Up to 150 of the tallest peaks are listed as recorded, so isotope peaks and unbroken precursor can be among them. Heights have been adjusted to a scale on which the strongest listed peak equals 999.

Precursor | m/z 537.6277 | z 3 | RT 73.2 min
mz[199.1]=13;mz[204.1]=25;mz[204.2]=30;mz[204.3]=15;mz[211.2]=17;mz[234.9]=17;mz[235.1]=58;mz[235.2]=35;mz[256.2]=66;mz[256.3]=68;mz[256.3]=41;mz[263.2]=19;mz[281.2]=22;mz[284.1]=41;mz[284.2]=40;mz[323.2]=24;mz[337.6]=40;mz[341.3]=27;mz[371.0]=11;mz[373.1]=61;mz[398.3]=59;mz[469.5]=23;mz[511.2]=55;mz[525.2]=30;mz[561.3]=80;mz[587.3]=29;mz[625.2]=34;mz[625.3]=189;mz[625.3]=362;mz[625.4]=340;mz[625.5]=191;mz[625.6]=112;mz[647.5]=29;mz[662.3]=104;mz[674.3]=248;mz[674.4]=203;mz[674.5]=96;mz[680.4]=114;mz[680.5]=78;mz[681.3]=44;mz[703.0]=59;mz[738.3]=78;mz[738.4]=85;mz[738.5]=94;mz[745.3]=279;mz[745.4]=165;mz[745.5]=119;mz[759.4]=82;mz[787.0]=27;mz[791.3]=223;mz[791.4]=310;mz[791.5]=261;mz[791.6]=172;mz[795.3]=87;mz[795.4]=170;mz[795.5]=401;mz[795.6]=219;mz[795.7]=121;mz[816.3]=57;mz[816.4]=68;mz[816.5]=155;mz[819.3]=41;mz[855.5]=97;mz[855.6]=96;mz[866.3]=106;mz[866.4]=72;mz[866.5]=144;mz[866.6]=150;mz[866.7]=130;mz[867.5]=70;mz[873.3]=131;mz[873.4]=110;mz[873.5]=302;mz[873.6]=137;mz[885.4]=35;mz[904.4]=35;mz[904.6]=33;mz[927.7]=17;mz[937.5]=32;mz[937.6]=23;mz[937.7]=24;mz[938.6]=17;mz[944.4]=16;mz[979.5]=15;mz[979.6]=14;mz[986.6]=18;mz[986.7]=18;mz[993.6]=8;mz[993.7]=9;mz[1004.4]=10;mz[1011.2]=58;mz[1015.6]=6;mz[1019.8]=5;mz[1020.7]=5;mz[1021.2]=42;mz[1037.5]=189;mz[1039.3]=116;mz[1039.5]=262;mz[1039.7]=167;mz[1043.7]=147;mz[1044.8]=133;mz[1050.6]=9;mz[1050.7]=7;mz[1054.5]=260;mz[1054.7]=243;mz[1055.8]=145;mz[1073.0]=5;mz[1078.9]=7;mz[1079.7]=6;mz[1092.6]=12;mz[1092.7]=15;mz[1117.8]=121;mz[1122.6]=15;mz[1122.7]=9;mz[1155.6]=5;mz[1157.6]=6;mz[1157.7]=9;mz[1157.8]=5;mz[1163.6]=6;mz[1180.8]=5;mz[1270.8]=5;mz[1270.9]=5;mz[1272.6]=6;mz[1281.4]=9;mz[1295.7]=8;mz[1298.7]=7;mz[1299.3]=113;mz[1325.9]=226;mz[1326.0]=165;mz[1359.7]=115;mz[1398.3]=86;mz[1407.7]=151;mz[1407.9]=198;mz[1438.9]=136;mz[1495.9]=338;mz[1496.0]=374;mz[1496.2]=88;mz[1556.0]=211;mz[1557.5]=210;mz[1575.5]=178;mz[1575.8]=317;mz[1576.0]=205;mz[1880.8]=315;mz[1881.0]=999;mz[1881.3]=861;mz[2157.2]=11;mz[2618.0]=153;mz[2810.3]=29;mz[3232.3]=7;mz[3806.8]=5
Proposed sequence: [Carbamidomethyl]-TGITMLAAGIGNIHGK
Probability: 25%
Also possible: TGITM[Carbamidomethyl]LAAGIGNIHGK (15%); other (60%)
Same sequence; the site is what is uncertain.
Measured neutral mass: 1609.861 Da
Annotation (first sequence):
| m/z | ion |
|---|---|
| 204.2 | y2 |
| 281.2 | b5^2 |
| 323.2 | y3-18 |
| 341.3 | y3 |
| 398.3 | y8^2 |
| 469.5 | y10^2 |
| 561.3 | b5 |
| 625.3 | y6 |
| 674.3 | b6 |
| 738.5 | y7 |
| 745.3 | b7 |
| 795.5 | y8 |
| 816.5 | b8 |
| 855.5 | b9-18 |
| 866.6 | y9 |
| 873.5 | b9 |
| 937.5 | y10 |
| 986.6 | b10 |
| 1043.7 | b11 |
| 1050.6 | y11 |
| 1157.7 | b12 |
| 1270.8 | b13 |
| 1407.9 | b14 |

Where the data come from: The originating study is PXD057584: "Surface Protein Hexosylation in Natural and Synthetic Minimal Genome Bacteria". The study's record names Mycoplasmoides genitalium G37 and Mycoplasma mycoides subsp. capri str. GM12. Experimental condition: strain: JCVI-Syn3A; material: membrane-enriched cell fraction; genotype: synthetic minimal genome; medium: SP4 medium with 3 mg/mL maltose; time: stationary phase; extract: trypsin/Lys-C digest, C18 cleanup. The protease here was trypsin. The peptides were measured on LTQ Orbitrap Velos Pro. MS2 resolution: low (0.5 m/z tolerance).